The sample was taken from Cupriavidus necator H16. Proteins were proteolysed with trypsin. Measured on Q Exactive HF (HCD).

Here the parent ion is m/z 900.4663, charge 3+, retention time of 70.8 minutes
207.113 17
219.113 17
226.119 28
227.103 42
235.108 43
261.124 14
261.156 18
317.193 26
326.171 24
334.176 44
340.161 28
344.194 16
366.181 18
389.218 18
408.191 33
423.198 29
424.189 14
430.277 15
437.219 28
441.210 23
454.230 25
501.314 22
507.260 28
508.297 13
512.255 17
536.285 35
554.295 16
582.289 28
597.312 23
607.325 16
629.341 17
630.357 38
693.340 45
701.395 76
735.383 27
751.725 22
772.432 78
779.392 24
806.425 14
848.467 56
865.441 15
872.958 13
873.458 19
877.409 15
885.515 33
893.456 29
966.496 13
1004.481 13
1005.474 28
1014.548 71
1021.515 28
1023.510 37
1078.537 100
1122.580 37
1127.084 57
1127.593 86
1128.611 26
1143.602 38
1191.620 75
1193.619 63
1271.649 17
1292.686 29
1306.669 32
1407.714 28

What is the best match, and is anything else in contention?
VADLHSLETGVAVTYEEIAAEALAAR (0.98)

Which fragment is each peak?
317.193 = y3, 430.277 = y4, 501.314 = y5, 512.255 = b10(2+), 536.285 = b5, 597.312 = b12(2+), 630.357 = y6, 701.395 = y7, 772.432 = y8, 865.441 = b8, 885.515 = y9, 966.496 = b9, 1023.510 = b10, 1122.580 = b11, 1143.602 = y11, 1193.619 = b12, 1292.686 = b13, 1306.669 = y12, 1407.714 = y13

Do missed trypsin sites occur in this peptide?
None present.

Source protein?
Ubiquinone biosynthesis O-methyltransferase (ubiG, Q0KDI7), residues 103 to 128.

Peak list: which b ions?
b5, b8, b9, b10, b11, b12 and b13.

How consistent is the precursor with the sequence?
The calculated m/z is 900.4677, so the error is -1.6 ppm.